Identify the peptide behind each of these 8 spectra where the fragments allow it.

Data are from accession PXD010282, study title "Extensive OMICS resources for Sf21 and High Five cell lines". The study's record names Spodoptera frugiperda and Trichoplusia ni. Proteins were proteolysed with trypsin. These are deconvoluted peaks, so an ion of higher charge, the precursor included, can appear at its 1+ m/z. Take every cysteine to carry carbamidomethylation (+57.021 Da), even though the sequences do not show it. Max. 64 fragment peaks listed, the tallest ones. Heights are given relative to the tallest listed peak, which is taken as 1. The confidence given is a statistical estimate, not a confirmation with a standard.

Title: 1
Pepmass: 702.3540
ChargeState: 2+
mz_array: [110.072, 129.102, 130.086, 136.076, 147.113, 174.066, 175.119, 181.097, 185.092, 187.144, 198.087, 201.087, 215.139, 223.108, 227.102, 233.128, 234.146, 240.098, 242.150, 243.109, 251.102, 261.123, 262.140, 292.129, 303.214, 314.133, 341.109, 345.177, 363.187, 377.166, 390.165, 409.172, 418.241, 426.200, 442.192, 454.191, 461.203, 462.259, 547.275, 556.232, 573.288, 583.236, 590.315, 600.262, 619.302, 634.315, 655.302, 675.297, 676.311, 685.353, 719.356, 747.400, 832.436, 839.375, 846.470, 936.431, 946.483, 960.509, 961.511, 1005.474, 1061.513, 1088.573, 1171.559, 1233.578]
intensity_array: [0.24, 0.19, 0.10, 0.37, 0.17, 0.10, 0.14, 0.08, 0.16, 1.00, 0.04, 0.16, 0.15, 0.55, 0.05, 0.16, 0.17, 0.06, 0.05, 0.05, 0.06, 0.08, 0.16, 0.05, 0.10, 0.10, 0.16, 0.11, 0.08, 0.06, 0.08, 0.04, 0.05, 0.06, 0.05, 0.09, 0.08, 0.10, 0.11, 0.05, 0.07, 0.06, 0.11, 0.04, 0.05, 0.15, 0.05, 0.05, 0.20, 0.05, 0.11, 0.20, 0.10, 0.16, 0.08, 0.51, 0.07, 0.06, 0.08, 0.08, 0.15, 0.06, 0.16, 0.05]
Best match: TIQN(+0.98)NLEQVESK
Estimated probability: 95%
Calculated mass: 1402.6940 Da
Bond coverage: 10 of 11
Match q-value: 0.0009
Residues the ladder does not order: T1-I2
Labelled peaks: 129.10 y(1)-H2O, 130.09 y(1)-NH3, 147.11 y(1), 187.14 a(2), 215.14 b(2), 234.15 y(2), 345.18 y(3)-H2O, 363.19 y(3), 462.26 y(4), 573.29 y(5)-NH3, 590.32 y(5), 685.35 b(6), 719.36 y(6), 832.44 y(7), 946.48 y(8), 1061.51 y(9), 1171.56 y(10)-H2O

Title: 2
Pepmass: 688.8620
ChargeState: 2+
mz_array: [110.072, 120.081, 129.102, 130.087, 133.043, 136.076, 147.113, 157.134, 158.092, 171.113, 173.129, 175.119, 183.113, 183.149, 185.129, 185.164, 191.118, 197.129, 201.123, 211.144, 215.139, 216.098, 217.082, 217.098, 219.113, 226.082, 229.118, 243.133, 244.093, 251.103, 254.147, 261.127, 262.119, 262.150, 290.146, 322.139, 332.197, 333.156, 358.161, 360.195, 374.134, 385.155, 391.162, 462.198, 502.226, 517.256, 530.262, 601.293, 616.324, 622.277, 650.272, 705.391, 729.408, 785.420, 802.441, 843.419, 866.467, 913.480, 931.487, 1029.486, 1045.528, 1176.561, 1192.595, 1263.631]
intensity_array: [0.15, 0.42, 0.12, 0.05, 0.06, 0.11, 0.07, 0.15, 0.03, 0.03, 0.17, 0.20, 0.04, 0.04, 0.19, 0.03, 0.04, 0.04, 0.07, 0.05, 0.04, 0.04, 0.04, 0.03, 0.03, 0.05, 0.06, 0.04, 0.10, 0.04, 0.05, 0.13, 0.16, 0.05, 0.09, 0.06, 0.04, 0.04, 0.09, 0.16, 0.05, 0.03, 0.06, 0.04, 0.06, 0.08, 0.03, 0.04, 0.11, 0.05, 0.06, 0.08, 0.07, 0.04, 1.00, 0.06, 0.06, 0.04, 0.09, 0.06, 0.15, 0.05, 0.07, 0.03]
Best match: IAFNEPGSSLVSR
Estimated probability: 99%
Calculated mass: 1375.7096 Da
Bond coverage: 8 of 12
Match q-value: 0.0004
Specificity: one end was not made by the enzyme
Residues the ladder does not order: G7-V11
Labelled peaks: 120.08 imm(F), 157.13 a(2), 158.09 y(1)-NH3, 173.13 int(SL-CO), 175.12 y(1), 183.11 int(SL-H2O), 185.13 b(2), 191.12 int(AF-CO), 201.12 int(SL), 216.10 int(NE-CO), 219.11 int(AF), 226.08 int(NE-H2O), 244.09 int(NE), 262.12 int(FN), 262.15 y(2), 332.20 b(3), 333.16 int(AFN), 391.16 int(FNE), 462.20 int(AFNE), 705.39 y(7), 785.42 y(8)-NH3, 802.44 y(8), 913.48 y(9)-H2O, 931.49 y(9), 1045.53 y(10), 1192.60 y(11), 1263.63 y(12)

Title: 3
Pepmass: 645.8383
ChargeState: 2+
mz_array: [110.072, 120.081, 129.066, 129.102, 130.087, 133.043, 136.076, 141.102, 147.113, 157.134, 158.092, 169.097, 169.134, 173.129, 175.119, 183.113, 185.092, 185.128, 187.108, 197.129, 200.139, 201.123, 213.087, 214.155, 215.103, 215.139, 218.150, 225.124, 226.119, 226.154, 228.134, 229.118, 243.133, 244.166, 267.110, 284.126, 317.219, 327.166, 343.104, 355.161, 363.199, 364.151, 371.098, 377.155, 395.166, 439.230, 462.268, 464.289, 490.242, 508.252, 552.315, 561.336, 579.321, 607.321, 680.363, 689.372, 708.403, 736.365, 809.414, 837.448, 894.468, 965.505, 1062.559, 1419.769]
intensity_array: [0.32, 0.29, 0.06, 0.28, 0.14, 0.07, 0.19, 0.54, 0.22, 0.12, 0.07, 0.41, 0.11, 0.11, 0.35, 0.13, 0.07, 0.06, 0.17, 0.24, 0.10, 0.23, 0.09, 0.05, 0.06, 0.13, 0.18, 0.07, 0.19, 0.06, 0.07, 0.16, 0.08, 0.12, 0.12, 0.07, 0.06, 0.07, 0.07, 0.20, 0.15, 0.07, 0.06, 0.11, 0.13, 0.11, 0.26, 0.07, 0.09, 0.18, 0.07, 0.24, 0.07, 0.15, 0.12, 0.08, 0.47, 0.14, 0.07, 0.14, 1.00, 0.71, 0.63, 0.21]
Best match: LDPAGEFVVSTR
Estimated probability: 99%
Calculated mass: 1289.6616 Da
Bond coverage: 9 of 11
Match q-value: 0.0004
Specificity: one end was not made by the enzyme
Residues the ladder does not order: L1-D2, S10-T11
Labelled peaks: 120.08 imm(F), 129.07 int(AG), 141.10 int(PA-CO), 158.09 y(1)-NH3, 169.10 int(PA), 175.12 y(1), 185.09 int(DP-CO), 187.11 int(VS), 201.12 a(2), 213.09 int(DP), 226.12 int(PAG), 229.12 b(2), 284.13 int(DPA), 355.16 int(PAGE), 363.20 y(3), 462.27 y(4), 561.34 y(5), 708.40 y(6), 837.45 y(7), 894.47 y(8), 965.51 y(9), 1062.56 y(10)

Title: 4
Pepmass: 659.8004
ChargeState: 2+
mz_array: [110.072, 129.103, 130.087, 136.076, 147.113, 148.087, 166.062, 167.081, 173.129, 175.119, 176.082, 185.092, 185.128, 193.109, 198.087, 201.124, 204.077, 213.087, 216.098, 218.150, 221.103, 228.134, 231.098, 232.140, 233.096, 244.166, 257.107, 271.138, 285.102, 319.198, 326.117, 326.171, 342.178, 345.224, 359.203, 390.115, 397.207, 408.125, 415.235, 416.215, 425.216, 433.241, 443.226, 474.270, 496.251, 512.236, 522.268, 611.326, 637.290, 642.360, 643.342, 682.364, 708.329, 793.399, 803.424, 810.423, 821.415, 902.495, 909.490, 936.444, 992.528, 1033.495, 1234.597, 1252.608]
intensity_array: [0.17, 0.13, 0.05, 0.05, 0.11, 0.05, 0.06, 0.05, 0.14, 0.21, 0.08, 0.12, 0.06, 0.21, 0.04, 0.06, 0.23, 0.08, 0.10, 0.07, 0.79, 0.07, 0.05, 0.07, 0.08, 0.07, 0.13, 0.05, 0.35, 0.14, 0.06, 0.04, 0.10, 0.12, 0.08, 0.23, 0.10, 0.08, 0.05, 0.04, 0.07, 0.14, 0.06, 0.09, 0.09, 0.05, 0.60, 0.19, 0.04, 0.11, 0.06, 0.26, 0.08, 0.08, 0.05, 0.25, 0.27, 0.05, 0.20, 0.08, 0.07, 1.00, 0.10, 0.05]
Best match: M(+15.99)HPDIADYPSR selected as M+1
Estimated probability: 98%
Calculated mass: 1316.5819 Da
Bond coverage: 8 of 10
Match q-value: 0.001
Residues the ladder does not order: M1-H2, P9-S10
Labelled peaks: 110.07 imm(H), 136.08 imm(Y), 175.12 y(1), 221.10 b(2)-CH4SO, 257.11 a(2), 285.10 b(2), 326.17 int(PDI), 342.18 y(3)-NH3, 359.20 y(3), 397.21 int(PDIA), 512.24 int(PDIAD), 522.27 y(4), 637.29 y(5), 708.33 y(6), 821.42 y(7), 936.44 y(8), 1033.50 y(9)

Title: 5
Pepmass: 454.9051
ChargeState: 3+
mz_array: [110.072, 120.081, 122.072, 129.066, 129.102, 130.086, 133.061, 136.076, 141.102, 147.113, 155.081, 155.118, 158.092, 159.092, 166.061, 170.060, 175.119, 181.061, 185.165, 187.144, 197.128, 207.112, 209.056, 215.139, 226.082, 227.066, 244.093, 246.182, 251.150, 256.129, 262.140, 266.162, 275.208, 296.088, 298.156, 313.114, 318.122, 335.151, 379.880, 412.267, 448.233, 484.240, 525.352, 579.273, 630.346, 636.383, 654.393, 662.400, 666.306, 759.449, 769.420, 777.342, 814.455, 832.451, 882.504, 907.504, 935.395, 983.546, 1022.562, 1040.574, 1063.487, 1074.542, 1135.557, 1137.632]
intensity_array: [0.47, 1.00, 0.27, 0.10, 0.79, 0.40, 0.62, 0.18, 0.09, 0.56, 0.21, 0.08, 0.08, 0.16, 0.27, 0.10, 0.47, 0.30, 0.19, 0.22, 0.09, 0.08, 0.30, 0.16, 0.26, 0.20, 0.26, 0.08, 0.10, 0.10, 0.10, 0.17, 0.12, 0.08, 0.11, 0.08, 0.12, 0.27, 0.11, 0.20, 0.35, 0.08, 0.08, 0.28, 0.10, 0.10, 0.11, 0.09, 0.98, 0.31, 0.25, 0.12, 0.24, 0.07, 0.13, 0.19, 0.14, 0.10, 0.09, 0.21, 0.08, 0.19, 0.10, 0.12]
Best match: unknown

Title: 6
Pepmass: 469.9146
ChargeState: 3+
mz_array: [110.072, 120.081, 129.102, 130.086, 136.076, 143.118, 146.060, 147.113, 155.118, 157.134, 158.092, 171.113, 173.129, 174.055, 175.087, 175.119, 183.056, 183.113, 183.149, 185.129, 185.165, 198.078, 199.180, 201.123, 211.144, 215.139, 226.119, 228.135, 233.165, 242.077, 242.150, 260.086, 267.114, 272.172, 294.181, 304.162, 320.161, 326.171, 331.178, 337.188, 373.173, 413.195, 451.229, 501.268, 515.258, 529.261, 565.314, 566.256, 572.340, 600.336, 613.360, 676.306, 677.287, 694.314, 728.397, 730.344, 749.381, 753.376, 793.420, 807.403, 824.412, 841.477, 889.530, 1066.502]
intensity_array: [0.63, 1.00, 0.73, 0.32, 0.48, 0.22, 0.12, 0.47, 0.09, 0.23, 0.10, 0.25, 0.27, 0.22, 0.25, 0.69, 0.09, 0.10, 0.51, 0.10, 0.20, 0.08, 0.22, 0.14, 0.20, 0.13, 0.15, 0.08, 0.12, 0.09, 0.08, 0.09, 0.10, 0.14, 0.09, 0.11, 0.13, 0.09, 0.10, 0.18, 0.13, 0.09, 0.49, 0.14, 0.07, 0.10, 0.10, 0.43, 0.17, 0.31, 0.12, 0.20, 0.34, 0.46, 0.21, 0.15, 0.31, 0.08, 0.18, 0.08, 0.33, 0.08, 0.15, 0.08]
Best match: VKDSGLIQDFER selected as M+1
Estimated probability: 98%
Calculated mass: 1405.7201 Da
Bond coverage: 6 of 11
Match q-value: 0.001
Residues the ladder does not order: V1-L6
Labelled peaks: 120.08 imm(F), 158.09 y(1)-NH3, 175.12 y(1), 211.14 b(2)-NH3, 226.12 y(3)++, 242.08 int(DSG-H2O), 260.09 int(DSG), 304.16 y(2), 326.17 b(3)-NH3, 373.17 int(DSGL), 451.23 y(3), 566.26 y(4), 572.34 a(6), 600.34 b(6), 676.31 y(5)-H2O, 677.29 y(5)-NH3, 694.31 y(5), 807.40 y(6), 841.48 b(8)

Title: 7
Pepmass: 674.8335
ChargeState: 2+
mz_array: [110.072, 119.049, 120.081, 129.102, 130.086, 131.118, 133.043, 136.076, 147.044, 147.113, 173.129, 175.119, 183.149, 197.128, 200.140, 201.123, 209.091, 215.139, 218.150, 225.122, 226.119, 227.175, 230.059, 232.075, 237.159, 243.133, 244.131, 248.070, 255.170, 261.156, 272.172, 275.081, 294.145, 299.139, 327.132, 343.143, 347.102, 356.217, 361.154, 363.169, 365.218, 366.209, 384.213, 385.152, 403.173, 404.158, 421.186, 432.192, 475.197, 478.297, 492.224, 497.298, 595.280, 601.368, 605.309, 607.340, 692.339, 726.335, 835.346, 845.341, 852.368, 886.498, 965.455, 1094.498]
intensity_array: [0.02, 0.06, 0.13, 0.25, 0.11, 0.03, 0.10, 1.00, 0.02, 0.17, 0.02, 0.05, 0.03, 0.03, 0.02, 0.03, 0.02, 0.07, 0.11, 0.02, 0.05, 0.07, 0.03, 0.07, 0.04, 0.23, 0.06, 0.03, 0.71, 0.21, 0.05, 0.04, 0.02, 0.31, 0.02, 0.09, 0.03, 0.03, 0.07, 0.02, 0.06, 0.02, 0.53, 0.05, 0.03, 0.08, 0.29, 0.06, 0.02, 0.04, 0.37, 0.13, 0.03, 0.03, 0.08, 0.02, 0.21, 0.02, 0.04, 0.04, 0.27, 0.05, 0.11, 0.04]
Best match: (+27.99)-ILELCSIACNK
Estimated probability: 90%
Calculated mass: 1347.6527 Da
Bond coverage: 9 of 10
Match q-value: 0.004
Residues the ladder does not order: I1-L2
Labelled peaks: 129.10 y(1)-H2O, 130.09 y(1)-NH3, 133.04 imm(C(cam)), 147.11 y(1), 173.13 int(SI-CO), 201.12 int(SI), 215.14 int(LE-CO), 225.12 int(LE-H2O), 227.18 a(2), 230.06 int(CS-H2O), 232.08 int(AC), 237.16 b(2)-H2O, 243.13 int(LE), 244.13 y(2)-NH3, 248.07 int(CS), 255.17 b(2), 261.16 y(2), 275.08 int(CN), 343.14 int(LCS-H2O), 356.22 a(3), 361.15 int(LCS), 384.21 b(3), 403.17 y(3)-H2O, 404.16 y(3)-NH3, 421.19 y(3), 432.19 int(CSIA), 475.20 y(4)-NH3, 492.22 y(4), 497.30 b(4), 605.31 y(5), 692.34 y(6), 835.35 y(7)-NH3, 852.37 y(7), 965.46 y(8), 1094.50 y(9)

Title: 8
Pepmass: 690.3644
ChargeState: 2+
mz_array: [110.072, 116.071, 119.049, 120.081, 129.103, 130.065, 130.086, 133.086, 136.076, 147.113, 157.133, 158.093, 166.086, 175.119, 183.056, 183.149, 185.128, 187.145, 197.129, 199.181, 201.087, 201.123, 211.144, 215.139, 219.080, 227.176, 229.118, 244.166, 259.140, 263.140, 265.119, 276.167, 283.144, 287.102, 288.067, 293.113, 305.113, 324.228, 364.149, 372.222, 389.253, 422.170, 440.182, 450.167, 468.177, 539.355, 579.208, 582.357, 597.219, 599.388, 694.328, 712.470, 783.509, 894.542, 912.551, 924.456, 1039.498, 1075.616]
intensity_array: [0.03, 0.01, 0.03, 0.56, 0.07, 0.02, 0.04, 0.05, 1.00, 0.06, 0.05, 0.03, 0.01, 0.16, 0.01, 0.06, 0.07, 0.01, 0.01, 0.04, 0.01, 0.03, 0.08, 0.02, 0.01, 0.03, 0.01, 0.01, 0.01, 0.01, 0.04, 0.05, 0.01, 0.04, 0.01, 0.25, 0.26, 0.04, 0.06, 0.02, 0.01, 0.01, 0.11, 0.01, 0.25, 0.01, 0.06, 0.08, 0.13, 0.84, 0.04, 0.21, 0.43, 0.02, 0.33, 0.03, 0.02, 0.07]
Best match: (+27.99)-EFYEAIPLLTR
Estimated probability: 80%
Labelled peaks: 120.08 imm(F), 136.08 imm(Y), 157.13 int(AI-CO), 158.09 y(1)-NH3, 175.12 y(1), 183.15 int(IP-CO), 185.13 int(AI), 187.15 int(LT-CO), 197.13 int(LT-H2O), 199.18 int(LL-CO), 201.09 int(EA), 211.14 int(IP), 215.14 int(LT), 227.18 int(LL), 259.14 y(2)-NH3, 265.12 int(YE-CO), 276.17 y(2), 287.10 b(2)-H2O, 293.11 int(YE), 305.11 b(2), 324.23 int(IPL), 364.15 int(YEA), 372.22 y(3)-NH3, 389.25 y(3), 440.18 a(3), 450.17 b(3)-H2O, 468.18 b(3), 579.21 b(4)-H2O, 582.36 y(5)-NH3, 597.22 b(4), 599.39 y(5), 712.47 y(6), 783.51 y(7), 894.54 y(8)-H2O, 912.55 y(8), 1075.62 y(9)